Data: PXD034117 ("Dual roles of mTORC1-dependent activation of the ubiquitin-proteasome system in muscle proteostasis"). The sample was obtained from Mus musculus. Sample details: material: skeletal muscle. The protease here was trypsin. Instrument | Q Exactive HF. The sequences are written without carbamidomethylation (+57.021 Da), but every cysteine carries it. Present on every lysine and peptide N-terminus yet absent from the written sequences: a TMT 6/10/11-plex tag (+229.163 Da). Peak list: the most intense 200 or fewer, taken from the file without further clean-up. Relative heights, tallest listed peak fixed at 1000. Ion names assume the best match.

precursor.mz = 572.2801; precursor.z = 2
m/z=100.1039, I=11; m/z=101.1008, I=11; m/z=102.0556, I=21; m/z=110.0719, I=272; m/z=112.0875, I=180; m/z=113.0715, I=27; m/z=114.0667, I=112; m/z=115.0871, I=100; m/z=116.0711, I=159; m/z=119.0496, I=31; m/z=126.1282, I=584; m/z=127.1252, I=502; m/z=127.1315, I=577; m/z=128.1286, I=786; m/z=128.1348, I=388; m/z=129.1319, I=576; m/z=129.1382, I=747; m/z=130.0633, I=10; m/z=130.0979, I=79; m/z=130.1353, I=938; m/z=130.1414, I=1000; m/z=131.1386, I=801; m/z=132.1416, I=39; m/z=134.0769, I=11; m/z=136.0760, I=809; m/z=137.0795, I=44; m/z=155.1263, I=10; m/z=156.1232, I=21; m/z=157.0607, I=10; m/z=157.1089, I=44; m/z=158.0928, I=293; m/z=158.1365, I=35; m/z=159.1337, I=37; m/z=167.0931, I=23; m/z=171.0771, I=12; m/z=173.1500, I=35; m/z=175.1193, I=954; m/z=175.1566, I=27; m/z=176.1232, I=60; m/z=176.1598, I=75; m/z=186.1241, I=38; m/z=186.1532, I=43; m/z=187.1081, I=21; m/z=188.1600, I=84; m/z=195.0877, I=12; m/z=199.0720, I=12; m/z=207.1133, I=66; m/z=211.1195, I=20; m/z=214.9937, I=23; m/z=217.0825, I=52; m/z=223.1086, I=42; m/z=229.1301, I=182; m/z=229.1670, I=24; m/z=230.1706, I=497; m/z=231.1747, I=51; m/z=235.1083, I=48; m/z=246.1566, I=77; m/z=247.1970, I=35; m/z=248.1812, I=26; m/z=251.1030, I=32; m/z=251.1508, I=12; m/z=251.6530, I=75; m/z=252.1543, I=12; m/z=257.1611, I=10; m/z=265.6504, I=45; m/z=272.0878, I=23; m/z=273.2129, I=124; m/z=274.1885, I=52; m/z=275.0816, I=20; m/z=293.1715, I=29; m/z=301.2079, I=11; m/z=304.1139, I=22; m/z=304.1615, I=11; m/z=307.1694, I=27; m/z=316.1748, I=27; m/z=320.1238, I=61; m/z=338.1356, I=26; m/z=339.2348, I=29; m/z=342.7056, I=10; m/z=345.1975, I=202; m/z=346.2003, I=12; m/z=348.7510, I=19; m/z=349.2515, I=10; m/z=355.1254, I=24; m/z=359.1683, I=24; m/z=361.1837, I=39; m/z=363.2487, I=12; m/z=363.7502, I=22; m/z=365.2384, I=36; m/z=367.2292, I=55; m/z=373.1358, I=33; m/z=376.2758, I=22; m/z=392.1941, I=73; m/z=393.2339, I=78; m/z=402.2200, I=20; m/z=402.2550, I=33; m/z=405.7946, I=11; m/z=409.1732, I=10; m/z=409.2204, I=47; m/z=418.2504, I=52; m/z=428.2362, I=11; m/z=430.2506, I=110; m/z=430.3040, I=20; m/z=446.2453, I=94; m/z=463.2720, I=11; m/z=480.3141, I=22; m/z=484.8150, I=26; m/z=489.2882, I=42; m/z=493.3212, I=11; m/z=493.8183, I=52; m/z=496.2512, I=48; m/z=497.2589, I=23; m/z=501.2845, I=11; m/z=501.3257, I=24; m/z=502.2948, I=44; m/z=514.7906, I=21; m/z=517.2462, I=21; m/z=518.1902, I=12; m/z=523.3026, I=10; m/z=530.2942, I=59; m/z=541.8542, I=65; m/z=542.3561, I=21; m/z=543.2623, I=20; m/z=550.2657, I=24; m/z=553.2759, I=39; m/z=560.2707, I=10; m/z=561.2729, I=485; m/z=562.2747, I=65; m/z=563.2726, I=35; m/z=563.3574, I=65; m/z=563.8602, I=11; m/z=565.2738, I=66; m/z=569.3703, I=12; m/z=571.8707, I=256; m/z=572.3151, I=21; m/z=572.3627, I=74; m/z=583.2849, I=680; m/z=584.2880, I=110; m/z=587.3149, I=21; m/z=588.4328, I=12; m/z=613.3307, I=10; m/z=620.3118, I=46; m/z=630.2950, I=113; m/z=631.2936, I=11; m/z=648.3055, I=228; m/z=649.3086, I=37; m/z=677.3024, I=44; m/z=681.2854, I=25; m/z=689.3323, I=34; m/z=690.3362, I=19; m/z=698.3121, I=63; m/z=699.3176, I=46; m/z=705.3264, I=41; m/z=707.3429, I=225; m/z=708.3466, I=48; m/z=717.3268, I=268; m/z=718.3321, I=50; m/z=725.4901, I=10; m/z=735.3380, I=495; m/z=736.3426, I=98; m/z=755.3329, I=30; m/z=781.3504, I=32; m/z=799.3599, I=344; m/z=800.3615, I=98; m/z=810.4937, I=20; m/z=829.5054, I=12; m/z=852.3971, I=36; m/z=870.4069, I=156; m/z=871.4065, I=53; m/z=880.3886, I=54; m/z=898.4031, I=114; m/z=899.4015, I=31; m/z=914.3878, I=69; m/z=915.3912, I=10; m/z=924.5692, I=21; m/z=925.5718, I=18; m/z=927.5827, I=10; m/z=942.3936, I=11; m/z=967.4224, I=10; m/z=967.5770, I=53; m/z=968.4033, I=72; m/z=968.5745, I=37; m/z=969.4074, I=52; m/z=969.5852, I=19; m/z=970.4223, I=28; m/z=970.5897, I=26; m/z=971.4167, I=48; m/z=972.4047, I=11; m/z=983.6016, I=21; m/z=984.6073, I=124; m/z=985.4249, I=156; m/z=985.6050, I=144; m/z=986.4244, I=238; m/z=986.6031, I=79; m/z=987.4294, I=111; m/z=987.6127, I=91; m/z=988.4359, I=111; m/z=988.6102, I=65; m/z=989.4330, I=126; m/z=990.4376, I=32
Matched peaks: [(112.0875, "imm R-17"), (126.1282, "tag reporter"), (127.1252, "tag reporter"), (127.1315, "tag reporter"), (128.1286, "tag reporter"), (128.1348, "tag reporter"), (129.1319, "tag reporter"), (129.1382, "tag reporter"), (130.1353, "tag reporter"), (130.1414, "tag reporter"), (131.1386, "tag reporter"), (132.1416, "tag reporter+i"), (136.0760, "imm Y"), (137.0795, "imm Y+i"), (157.1089, "y1-18"), (158.0928, "y1-17"), (175.1193, "y1"), (176.1232, "y1+i"), (199.0720, "internal-TD-18"), (207.1133, "internal-YA-28"), (217.0825, "internal-TD"), (223.1086, "internal-SY-28"), (229.1301, "y2-17"), (230.1706, "tag ion"), (231.1747, "tag ion+i"), (235.1083, "internal-YA"), (246.1566, "y2"), (251.1030, "internal-SY"), (304.1139, "internal-TDS"), (320.1238, "internal-SSY-18"), (338.1356, "internal-SSY"), (345.1975, "b1"), (346.2003, "b1+i"), (392.1941, "y3-17"), (409.1732, "internal-SSYA"), (409.2204, "y3"), (418.2504, "a2"), (428.2362, "b2-18"), (446.2453, "b2"), (496.2512, "y4"), (497.2589, "y4+i"), (543.2623, "b3-18"), (561.2729, "b3"), (562.2747, "b3+i"), (563.2726, "b3+2i"), (565.2738, "y5-18"), (583.2849, "y5"), (584.2880, "y5+i"), (620.3118, "a4"), (630.2950, "b4-18"), (631.2936, "b4-18+i"), (648.3055, "b4"), (649.3086, "b4+i"), (681.2854, "y6-17"), (698.3121, "y6"), (699.3176, "y6+i"), (707.3429, "a5"), (708.3466, "a5+i"), (717.3268, "b5-18"), (718.3321, "b5-18+i"), (735.3380, "b5"), (736.3426, "b5+i"), (781.3504, "y7-18"), (799.3599, "y7"), (800.3615, "y7+i"), (870.4069, "a6"), (871.4065, "a6+i"), (880.3886, "b6-18"), (898.4031, "b6"), (899.4015, "b6+i")]
Suggested sequence: DTDSSYAR (confidence 0.99)
Elemental formula: C44[13C]4H75N12[15N]O19; Theoretical neutral mass: 1142.5407 Da; Mass error: +4.3 ppm; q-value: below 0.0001; Protein match: Ataxin-2 (Atxn2, O70305); Residues: 312-319; Species: Mus musculus; Order taken from the database: none